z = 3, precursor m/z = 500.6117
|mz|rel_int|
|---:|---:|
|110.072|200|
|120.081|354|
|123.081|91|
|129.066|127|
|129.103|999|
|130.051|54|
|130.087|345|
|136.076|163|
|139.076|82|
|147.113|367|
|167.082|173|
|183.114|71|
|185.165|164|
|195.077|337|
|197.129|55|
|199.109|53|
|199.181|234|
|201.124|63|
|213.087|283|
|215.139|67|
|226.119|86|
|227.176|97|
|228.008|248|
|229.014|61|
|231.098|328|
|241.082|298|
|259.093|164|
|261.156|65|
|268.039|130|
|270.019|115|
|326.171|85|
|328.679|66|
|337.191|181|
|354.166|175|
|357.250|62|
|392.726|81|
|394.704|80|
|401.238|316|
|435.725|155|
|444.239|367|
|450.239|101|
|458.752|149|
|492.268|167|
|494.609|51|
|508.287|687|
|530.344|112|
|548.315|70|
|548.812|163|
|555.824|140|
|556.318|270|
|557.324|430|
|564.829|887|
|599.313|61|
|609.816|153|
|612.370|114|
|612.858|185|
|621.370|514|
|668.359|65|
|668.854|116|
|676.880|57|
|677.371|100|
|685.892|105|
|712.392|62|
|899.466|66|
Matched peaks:
- 129.103: y1-H2O
- 130.087: y1-NH3
- 147.113: y1
- 199.181: internal LL-CO
- 227.176: internal LL
- 231.098: a2
- 241.082: b2-H2O
- 259.093: b2
- 261.156: y2
- 354.166: b3-H2O
- 392.726: y6-NH3 2+
- 401.238: y6 2+
- 450.239: y7-NH3 2+
- 458.752: y7 2+
- 494.609: p-H2O 3+
- 508.287: y8 2+
- 530.344: y4
- 555.824: y9-H2O 2+
- 556.318: y9-NH3 2+
- 564.829: y9 2+
- 612.370: y10-H2O 2+
- 612.858: y10-NH3 2+
- 621.370: y10 2+
- 668.359: b11-H2O 2+
- 668.854: b11-NH3 2+
- 685.892: y11 2+
- 899.466: y7-NH3
Possible peptides: {"EELLVDRDRLNK": "confident, 99%"}
Elemental formula: C63H110N20O22
Mass error: +1.9 ppm
Bond coverage: 9 of 11
Protein: Transcription termination factor Rho (rho, A0A0K2G8R5)
Position in protein: 373-384
Taxon: Nitrospira moscoviensis
Precursor neutral mass: 1498.813 Da
Order not shown by the fragments: R7-D8, R9-L10

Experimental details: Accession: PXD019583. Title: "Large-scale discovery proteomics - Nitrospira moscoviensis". Sample organism: Nitrospira moscoviensis. Sample details: strain: M-1; genome: NZ_CP011801.1; material: cells; medium: NOB mineral salts medium with nitrite; setting: membrane bioreactor, steady state; extract: membrane protein fraction (DDM solubilised). Proteins were cut into peptides with trypsin. Instrument of acquisition: Q Exactive.